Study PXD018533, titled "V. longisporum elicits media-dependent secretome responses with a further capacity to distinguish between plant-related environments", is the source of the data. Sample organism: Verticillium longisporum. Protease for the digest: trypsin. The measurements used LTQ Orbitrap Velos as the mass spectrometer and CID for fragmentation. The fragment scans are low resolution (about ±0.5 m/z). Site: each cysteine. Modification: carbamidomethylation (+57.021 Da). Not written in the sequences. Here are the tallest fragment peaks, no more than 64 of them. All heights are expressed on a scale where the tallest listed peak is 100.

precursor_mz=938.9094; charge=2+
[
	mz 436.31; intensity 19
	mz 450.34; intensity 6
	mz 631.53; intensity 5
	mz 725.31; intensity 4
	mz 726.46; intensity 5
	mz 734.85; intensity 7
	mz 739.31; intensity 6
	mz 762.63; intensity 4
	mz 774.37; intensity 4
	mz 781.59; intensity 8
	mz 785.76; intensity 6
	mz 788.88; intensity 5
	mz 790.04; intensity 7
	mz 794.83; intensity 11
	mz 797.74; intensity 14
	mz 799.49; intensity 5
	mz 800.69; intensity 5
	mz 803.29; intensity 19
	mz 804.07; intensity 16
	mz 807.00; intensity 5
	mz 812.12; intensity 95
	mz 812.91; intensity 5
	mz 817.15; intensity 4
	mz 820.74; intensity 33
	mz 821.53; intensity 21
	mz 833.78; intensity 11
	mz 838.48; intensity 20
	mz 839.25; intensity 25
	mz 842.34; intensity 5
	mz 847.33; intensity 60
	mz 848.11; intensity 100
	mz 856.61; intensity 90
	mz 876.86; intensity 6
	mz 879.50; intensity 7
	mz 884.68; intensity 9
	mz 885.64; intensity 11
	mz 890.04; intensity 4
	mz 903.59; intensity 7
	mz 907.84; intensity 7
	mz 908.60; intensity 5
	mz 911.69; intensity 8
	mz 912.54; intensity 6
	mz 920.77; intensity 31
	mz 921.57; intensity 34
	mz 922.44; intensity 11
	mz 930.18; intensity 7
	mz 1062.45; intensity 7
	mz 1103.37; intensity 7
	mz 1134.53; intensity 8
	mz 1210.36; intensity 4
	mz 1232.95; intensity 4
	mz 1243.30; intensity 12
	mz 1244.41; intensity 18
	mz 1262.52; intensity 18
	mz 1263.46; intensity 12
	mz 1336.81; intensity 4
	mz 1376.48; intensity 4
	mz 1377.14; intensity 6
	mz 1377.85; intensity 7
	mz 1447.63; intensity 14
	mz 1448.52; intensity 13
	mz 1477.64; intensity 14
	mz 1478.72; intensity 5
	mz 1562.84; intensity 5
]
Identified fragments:
b15(2+): 820.74
b16(2+): 856.61
b10: 1062.45
y11: 1243.30
b12-H2O: 1244.41
b12: 1262.52
b12 isotope: 1263.46
b13: 1376.48
y13: 1447.63
y13 isotope: 1448.52
b14: 1477.64
b14 isotope: 1478.72
y14: 1562.84
Sequence: NEADGFGAYHTVNTYAF (confidence 0.99)
Modifications: none
Chemical formula: C85H113N21O28
Precursor mass error: -1.1 ppm
Bond coverage: 9 of 16
From protein: Carboxylic ester hydrolase (BN1708_010255, A0A0G4KPQ8)
Position in protein: 424-440
Observed mass: 1875.804 Da
Cleavage: one end was not made by the enzyme
Order not shown by the fragments: N1-A3, G5-F6, G7-H10, T11-V12